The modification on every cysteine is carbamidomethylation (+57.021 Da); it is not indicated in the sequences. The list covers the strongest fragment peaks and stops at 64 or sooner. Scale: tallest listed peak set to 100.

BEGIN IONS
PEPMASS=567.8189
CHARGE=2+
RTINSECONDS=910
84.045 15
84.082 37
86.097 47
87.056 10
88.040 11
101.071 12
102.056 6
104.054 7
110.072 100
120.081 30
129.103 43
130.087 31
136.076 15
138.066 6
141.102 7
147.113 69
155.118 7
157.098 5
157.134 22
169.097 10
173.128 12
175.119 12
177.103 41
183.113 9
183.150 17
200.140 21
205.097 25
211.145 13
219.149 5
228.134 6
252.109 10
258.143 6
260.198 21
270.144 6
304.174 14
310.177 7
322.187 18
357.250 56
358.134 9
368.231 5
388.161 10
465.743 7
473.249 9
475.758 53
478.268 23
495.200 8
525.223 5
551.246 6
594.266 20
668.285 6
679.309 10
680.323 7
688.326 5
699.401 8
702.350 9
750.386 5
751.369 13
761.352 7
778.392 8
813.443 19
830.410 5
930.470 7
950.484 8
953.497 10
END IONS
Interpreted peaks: {"y1": 147.113, "y2": 260.198, "y3": 357.250, "y6": 699.401, "y7": 813.443, "y8++": 475.758, "b3": 322.187, "b6": 679.309, "b7": 778.392, "y1-H2O": 129.103, "y1-NH3": 130.087, "b3-H2O": 304.174, "b7-NH3": 761.352, "a2": 157.134, "a7": 750.386, "internal PL-CO": 183.150, "internal QV-CO": 200.140, "internal PL": 211.145, "internal QV": 228.134, "internal HN": 252.109, "internal NDQ": 358.134, "immonium Q-NH3": 84.045, "immonium K-NH3": 84.082, "immonium L/I": 86.097, "immonium N": 87.056, "immonium D": 88.040, "immonium Q": 101.071, "immonium H": 110.072}
Peptide: ALHNDQVPLK 99%
Matched intensity: 65%
Cleavages seen: 7 of 9
Neutral mass: 1133.623 Da

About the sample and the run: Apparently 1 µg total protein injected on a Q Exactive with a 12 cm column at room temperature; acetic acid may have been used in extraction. The proteins underwent trypsin digestion. Fragmentation method: HCD.